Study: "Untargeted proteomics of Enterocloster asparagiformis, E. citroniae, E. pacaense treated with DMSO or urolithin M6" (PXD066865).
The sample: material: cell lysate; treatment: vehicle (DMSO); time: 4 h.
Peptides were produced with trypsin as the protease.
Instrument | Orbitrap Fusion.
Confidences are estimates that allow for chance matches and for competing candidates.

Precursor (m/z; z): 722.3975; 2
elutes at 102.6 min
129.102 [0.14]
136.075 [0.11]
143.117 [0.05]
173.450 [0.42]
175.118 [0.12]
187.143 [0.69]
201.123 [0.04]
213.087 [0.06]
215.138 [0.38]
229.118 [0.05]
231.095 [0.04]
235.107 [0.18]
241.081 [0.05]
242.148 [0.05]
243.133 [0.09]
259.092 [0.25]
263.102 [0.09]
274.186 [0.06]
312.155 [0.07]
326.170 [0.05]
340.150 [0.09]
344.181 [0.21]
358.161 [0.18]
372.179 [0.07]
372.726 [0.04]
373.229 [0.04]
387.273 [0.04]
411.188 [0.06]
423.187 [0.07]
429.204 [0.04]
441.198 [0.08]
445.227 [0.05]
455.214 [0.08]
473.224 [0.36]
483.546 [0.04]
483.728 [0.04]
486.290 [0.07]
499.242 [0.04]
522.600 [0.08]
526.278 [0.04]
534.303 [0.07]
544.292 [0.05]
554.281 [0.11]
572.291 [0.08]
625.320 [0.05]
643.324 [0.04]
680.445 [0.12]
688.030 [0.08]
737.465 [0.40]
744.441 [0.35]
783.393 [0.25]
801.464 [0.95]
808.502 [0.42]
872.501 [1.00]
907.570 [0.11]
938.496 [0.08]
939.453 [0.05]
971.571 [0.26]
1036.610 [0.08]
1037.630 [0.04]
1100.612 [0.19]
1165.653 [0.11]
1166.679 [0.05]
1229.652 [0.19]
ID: TIEEVAGPIM(ox)LVR (tentative) / TIEEVAGPLM(ox)LVR (tentative)
Peak annotations for the first candidate: 175.118 y1, 187.143 a2, 201.123 int(EV-CO), 215.138 b2, 229.118 int(EV), 231.095 int(EE-CO), 241.081 int(EE-H2O), 243.133 int(IE), 259.092 int(EE), 274.186 y2, 326.170 b3-H2O, 340.150 int(EEV-H2O), 344.181 b3, 358.161 int(EEV), 372.179 int(IEE), 372.726 y6++, 387.273 y3, 445.227 a4, 455.214 b4-H2O, 473.224 b4, 486.290 y9++, 534.303 y4, 554.281 b5-H2O, 572.291 b5, 625.320 b6-H2O, 643.324 b6, 680.445 y6-CH4SO, 737.465 y7-CH4SO, 744.441 y6, 801.464 y7, 808.502 y8-CH4SO, 872.501 y8, 907.570 y9-CH4SO, 971.571 y9, 1036.610 y10-CH4SO, 1100.612 y10, 1165.653 y11-CH4SO, 1229.652 y11